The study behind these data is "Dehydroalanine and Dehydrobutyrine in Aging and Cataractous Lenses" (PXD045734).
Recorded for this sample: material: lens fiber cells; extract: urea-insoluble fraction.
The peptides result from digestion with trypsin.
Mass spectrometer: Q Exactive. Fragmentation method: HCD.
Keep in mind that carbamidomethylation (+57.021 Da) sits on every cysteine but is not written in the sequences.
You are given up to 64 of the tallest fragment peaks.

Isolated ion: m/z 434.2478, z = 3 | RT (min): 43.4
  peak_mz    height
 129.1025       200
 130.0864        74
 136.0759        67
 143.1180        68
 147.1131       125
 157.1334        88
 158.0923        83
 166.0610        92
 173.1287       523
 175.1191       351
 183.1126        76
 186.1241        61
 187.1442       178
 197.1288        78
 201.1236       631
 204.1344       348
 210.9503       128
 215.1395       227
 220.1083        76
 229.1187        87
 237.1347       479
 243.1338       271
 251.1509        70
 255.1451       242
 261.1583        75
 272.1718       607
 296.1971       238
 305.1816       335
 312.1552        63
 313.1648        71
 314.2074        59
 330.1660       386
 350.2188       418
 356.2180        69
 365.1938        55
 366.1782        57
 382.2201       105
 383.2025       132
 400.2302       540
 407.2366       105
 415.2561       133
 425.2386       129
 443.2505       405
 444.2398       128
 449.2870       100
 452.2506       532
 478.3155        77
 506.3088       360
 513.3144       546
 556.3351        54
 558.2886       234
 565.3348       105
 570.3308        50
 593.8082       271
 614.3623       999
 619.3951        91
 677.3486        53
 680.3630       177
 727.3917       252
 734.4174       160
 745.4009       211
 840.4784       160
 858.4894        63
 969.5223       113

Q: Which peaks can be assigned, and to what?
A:
y1	175.1191
y2	272.1718
y3	400.2302
y4	513.3144
y5	614.3623
y6	745.4009
y7	858.4894
b2	201.1236
b3	314.2074
b4	443.2505
b5	556.3351
y1-NH3	158.0923
y2-NH3	255.1451
y3-H2O	382.2201
y3-NH3	383.2025
y6-H2O	727.3917
y7-H2O	840.4784
y8-H2O	969.5223
b2-H2O	183.1126
b3-H2O	296.1971
b4-H2O	425.2386
a2	173.1287
a4	415.2561
internal-TL-CO	187.1442
internal-TL-H2O	197.1288
internal-TL	215.1395
internal-LE	243.1338
internal-SLE-H2O	312.1552
internal-SLE	330.1660
internal-LEI	356.2180

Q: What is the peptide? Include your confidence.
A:
1. ISLEIMTLQPR	near certain

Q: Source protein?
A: Flotillin-2 (FLOT2, Q14254), residues 45 to 55.

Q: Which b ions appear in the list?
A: b2, b3, b4 and b5.